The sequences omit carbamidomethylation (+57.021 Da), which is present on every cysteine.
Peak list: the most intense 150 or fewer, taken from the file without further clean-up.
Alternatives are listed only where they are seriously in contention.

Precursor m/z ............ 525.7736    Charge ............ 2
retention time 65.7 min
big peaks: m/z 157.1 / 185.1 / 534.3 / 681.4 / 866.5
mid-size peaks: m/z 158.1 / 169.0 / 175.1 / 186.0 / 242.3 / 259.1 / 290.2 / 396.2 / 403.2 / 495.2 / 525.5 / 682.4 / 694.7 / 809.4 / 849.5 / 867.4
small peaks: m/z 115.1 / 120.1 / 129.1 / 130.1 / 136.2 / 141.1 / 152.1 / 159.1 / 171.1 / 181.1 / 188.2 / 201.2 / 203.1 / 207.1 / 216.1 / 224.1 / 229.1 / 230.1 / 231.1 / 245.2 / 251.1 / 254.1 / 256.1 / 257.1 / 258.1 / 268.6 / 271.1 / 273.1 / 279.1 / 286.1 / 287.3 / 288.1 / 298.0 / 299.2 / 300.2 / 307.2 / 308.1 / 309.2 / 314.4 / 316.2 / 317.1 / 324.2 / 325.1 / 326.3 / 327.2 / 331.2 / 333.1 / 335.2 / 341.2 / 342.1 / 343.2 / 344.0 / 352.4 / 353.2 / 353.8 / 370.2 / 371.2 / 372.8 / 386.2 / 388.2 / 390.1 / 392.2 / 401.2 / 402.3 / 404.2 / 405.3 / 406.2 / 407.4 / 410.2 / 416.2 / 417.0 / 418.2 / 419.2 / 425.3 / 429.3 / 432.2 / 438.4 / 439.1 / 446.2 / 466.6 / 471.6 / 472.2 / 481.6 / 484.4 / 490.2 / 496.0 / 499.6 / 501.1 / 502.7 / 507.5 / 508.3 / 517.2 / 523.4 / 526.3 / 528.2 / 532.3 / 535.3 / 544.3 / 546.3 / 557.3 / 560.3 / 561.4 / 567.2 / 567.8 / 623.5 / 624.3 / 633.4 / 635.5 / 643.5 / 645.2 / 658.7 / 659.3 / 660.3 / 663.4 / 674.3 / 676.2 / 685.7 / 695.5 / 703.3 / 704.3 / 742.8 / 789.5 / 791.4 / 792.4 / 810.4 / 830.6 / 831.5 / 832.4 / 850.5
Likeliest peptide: ALGQFMLDR
P(correct): 99%
Close rivals: none found
Modifications: none; Calculated monoisotopic mass: 1049.5328 Da; Bond coverage: 7 of 8; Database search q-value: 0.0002
Peak annotations: {"120.1": "imm F", "157.1": "a2", "175.1": "y1", "185.1": "b2", "242.3": "b3", "273.1": "y2-NH3", "290.2": "y2", "370.2": "b4", "396.2": "y6-H2O 2+", "403.2": "y3", "404.2": "y3 M+1", "534.3": "y4", "535.3": "y4 M+1", "681.4": "y5", "682.4": "y5 M+1", "792.4": "y6-NH3", "809.4": "y6", "810.4": "y6 M+1", "849.5": "y7-NH3", "850.5": "y7-NH3 M+1", "866.5": "y7", "867.4": "y7 M+1"}

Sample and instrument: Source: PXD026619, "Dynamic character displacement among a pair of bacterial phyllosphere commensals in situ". Organisms in this study: Rhizobium sp. Leaf68 and Sphingomonas sp. Leaf257. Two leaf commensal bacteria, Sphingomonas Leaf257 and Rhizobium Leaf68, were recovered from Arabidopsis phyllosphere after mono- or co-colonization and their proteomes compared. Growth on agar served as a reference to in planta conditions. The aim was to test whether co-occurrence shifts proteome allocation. Proteins were digested with trypsin. Instrument: Orbitrap Fusion; fragmentation: HCD. Fragment masses are of low resolution, good to about 0.5 m/z.